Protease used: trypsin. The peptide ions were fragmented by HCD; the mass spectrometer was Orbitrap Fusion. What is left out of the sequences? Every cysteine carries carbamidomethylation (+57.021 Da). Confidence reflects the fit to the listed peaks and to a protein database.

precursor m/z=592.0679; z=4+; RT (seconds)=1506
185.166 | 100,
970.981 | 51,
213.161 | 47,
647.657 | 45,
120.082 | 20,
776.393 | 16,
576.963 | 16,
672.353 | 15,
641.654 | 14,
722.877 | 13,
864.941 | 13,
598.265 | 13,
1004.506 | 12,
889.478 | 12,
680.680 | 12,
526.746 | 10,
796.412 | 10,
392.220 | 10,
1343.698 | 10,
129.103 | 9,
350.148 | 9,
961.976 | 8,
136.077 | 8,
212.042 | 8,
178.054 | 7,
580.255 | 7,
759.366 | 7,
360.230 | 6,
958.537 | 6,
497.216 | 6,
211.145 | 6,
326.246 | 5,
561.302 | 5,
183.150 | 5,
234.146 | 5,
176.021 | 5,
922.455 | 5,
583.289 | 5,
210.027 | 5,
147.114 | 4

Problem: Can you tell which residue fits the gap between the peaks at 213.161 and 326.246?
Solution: The two peaks differ by 113.085; this matches leucine or isoleucine (L/I), residue mass 113.084.

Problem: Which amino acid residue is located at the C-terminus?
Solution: That is lysine (K).

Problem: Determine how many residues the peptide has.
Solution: Residue count: 21.

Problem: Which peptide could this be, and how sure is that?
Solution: IVLVPDHFTPNKDIQSAQQSK (almost certain)

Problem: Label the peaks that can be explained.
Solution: F immonium = 120.082 | y1-18 = 129.103 | y1 = 147.114 | a2 = 185.166 | b2 = 213.161 | y2 = 234.146 | b3 = 326.246 | internal PDH = 350.148 | internal PDHF = 497.216 | y5 = 561.302 | y15(3+) = 576.963 | internal PDHFT = 598.265 | y17(3+) = 647.657 | y12(2+) = 672.353 | y18(3+) = 680.680 | y13(2+) = 722.877 | y7-17 = 759.366 | y7 = 776.393 | y14(2+) = 796.412 | y15(2+) = 864.941 | y8 = 889.478 | y16(2+) = 922.455 | y17-18(2+) = 961.976 | y17(2+) = 970.981 | y9 = 1004.506 | y12 = 1343.698